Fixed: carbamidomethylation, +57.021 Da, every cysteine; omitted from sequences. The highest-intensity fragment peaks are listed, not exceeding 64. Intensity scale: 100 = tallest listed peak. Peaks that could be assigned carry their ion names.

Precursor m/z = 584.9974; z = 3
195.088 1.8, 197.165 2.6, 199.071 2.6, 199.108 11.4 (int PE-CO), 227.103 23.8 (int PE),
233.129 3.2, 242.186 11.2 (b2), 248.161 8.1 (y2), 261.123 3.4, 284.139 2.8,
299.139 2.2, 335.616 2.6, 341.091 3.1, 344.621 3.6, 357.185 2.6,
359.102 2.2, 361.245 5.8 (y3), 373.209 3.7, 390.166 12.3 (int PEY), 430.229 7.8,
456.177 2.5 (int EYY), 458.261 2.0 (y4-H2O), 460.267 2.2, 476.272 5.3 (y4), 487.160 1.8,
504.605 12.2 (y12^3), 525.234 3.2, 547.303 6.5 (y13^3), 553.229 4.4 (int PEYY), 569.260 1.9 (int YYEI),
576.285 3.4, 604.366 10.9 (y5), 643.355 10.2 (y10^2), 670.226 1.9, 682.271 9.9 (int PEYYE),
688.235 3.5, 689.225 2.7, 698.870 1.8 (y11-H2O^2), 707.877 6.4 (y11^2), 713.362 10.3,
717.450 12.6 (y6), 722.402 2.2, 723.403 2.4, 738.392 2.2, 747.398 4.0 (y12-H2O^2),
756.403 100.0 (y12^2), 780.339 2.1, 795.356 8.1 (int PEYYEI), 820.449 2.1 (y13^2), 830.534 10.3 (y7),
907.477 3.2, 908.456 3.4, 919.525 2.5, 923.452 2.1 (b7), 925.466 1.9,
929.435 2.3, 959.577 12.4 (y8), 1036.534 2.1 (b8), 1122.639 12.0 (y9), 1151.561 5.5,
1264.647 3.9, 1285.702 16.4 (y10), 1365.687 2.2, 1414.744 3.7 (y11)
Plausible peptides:
#1 IKPEYYEIIKDITK (confident)
Molecular formula: C83H133N17O24
Intensity explained: 76%
Cleavages seen: 12 of 13
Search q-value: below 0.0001
Protein match: Squalene synthase (CTHT_0047830, G0SAU6)
Residues whose order the peaks leave open: T13-K14

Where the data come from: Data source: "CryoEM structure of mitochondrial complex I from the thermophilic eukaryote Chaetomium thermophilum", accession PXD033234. The biological source of the sample is Thermochaetoides thermophila. Experimental condition: material: purified mitochondrial complex I. The protease here was trypsin. MS/MS on Orbitrap Fusion Lumos, fragmentation by HCD.